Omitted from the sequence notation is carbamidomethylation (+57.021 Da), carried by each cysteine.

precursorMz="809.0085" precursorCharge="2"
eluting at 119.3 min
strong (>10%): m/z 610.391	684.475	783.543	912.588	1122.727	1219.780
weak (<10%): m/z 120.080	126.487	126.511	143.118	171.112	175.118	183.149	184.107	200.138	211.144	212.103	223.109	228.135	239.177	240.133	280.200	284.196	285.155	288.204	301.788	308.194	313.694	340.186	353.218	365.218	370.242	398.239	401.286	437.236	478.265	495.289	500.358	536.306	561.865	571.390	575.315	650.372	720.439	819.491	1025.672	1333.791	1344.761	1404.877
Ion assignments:
ion	m/z
y1 +R	175.118
y2 +L	288.204
y3 +L	401.286
y4 +V	500.358
y5 +A	571.390
y6 +L	684.475
y7 +V	783.543
y8 +E	912.588
y9 +I	1025.672
y10 +P	1122.727
y10 2+	561.865
y11 +P	1219.780
y11 2+	610.391
b2 +LG	171.112
b3 +L	284.196
b4 +N	398.239
b5 +P	495.289
b5-NH3	478.265
b6-NH3	575.315
a2	143.118
a4	370.242
PI-CO internal	183.149
NP-CO internal	184.107
LN-CO internal	200.138
PI internal	211.144
NP internal	212.103
LN internal	228.135
GLN internal	285.155
PPI internal	308.194
PIE internal	340.186
PPIE internal	437.236
PPIEV internal	536.306
Top candidate: LGLNPPIEVLAVLLR (99%)
PTMs: none
Bonds covered: 13 of 14
Protein match: DNA polymerase delta subunit 4 (SMACR_07259, A0A8S8ZLS6)
Protein's organism: Sordaria macrospora
Observed mass: 1616.002 Da
Stretches of unproven order: L1-G2

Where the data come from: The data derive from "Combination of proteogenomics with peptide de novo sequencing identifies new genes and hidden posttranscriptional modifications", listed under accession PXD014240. This one is from Sordaria macrospora. The sample: strain: R19027 (wild type); genotype: wild type; genome: PRJNA391581; material: mycelium; time: 7 days; medium: BMM liquid medium; method: trypsin digestion, pH 8. Digestion of the proteins employed trypsin.